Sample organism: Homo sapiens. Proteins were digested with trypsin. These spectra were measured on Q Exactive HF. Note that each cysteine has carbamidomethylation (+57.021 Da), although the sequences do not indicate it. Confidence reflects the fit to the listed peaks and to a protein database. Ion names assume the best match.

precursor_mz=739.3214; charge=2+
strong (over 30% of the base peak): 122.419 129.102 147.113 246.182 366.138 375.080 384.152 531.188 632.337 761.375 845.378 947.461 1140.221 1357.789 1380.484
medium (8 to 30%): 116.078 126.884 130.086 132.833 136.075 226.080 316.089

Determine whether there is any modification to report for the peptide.
Yes. To report: cyclisation to pyroglutamate on the N-terminus and oxidation on M5.

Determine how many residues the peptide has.
13 residues long.

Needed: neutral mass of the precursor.
Using (m/z − 1.00728) × 2, the mass is 1476.628 Da.

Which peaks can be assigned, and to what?
129.102: y1-H2O; 130.086: y1-NH3; 147.113: y1; 226.080: b2; 246.182: y2; 366.138: b4-H2O; 384.152: b4; 531.188: b5; 632.337: y6; 761.375: y7; 947.461: y8

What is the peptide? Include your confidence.
(-17.03)-QNTGM(+15.99)WESNANVK (very strong)

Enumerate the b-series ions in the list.
b2, b4 and b5.

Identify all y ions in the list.
y1, y2, y6, y7 and y8.